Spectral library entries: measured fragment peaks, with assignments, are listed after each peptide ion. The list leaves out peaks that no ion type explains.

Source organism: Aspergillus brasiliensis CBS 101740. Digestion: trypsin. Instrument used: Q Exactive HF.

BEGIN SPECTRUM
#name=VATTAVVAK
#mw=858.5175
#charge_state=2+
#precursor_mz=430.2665
(72.081, 1000) imm. V
(84.081, 218) imm. K-NH3
(129.102, 454) y1-H2O
(130.086, 168) y1-NH3
(143.118, 483) a2
(147.113, 605) y1
(171.113, 367) b2
(201.123, 93) y2-NH3
(218.150, 130) y2
(244.165, 68) y5^2+
(272.162, 53) b3
(317.217, 411) y3
(371.726, 76) y8-H2O^2+
(373.207, 101) b4
(416.286, 94) y4
(487.328, 87) y5
(588.369, 110) y6
(689.419, 124) y7
END SPECTRUM
ID confidence: 0.99

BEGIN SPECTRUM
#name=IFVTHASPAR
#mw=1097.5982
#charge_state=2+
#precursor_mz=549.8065
(86.097, 1000) imm. L/I
(110.071, 915) imm. H
(120.080, 439) imm. F
(158.092, 124) y1-NH3
(175.119, 302) y1
(185.092, 130) SP internal
(233.164, 648) a2
(239.114, 273) TH internal
(261.159, 682) b2
(319.671, 579) y6^2+
(343.210, 117) y3
(370.195, 429) y7^2+
(430.238, 321) y4
(493.261, 256) y9^2+
(501.279, 649) y5
(638.337, 613) y6
(739.381, 641) y7
(838.457, 528) y8
END SPECTRUM
ID confidence: 0.99